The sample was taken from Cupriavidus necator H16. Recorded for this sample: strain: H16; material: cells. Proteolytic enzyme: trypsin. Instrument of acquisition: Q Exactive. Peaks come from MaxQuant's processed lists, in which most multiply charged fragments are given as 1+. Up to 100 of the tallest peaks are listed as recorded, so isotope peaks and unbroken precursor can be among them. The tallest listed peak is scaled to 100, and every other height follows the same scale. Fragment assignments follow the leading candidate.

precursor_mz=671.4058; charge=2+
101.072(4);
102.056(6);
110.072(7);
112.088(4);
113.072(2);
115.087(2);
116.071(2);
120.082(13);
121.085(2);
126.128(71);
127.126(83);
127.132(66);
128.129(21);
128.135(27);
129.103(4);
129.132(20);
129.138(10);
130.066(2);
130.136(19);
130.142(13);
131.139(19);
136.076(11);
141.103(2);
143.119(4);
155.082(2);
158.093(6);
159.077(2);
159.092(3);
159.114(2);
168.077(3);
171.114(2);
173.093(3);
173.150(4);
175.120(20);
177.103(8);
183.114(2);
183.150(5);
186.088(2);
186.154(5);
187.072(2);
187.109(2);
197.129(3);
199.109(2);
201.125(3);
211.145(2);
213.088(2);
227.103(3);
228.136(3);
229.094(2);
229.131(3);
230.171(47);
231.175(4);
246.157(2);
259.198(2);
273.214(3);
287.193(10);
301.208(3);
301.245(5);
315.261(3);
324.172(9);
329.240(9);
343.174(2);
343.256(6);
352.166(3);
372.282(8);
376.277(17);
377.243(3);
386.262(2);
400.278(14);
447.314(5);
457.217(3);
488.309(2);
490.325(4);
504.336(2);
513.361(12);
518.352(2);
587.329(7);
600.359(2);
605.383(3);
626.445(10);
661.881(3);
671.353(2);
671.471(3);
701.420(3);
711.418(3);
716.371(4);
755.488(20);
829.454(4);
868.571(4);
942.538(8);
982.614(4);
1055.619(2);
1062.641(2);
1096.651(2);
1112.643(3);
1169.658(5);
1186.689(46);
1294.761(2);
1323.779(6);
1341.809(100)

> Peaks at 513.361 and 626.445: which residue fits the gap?
Gap of 113.084 observed, consistent with residue mass 113.084 for leucine or isoleucine (L/I).

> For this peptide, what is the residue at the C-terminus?
R (arginine).

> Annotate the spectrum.
175.120 (y1 +R) | 246.157 (y2 +A) | 587.329 (y5 +INN) | 716.371 (y6 +E) | 829.454 (y7 +L) | 942.538 (y8 +L) | 1055.619 (y9 +I) | 287.193 (b1 +[TMT6plex]-G) | 400.278 (b2 +I) | 513.361 (b3 +L) | 626.445 (b4 +L) | 755.488 (b5 +E) | 868.571 (b6 +I) | 982.614 (b7 +N) | 1096.651 (b8 +N) | 158.093 (y1-NH3) | 229.131 (y2-NH3) | 343.174 (y3-NH3) | 457.217 (y4-NH3) | 259.198 (a1) | 372.282 (a2) | 1341.809 (precursor) | 102.056 (imm(E)) | 112.088 (imm(R-NH3)) | 230.171 (tag ion) | 126.128 (tag reporter) | 127.126 (tag reporter) | 127.132 (tag reporter) | 128.129 (tag reporter) | 128.135 (tag reporter) | 129.132 (tag reporter) | 129.138 (tag reporter) | 130.136 (tag reporter) | 130.142 (tag reporter) | 131.139 (tag reporter) | 231.175 (tag ion 13C)

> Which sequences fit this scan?
[TMT6plex]-GILLEINNAR
Estimated probability: 99%

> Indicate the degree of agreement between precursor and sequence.
Since the calculated m/z is 671.4062, the error works out to -0.6 ppm.

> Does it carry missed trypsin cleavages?
Count: 0.